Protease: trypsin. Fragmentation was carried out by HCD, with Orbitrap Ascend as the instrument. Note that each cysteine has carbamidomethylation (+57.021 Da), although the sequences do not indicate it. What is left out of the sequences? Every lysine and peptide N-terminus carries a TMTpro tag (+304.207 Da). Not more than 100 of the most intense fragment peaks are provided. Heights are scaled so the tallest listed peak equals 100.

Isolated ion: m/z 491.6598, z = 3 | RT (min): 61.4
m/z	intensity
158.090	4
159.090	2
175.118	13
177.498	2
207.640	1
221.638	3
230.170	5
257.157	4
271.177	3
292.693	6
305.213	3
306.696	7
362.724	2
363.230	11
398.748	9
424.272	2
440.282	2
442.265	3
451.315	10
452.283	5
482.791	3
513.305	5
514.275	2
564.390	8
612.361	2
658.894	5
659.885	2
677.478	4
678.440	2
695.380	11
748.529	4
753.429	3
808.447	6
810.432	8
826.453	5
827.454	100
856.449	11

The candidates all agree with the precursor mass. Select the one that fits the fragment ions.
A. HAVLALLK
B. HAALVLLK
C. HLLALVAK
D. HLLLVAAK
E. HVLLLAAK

(A)
Looking at matched b and y ions, we get 10 for A, 7 for B, 3 for C, 3 for D and 4 for E.

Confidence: very strong
Ions assigned: 221.638 b1++, 257.157 b2++, 305.213 whole tag, 306.696 b3++, 363.230 b4++, 398.748 b5++, 442.265 b1, 451.315 y1, 513.305 b2, 564.390 y2, 612.361 b3, 677.478 y3, 748.529 y4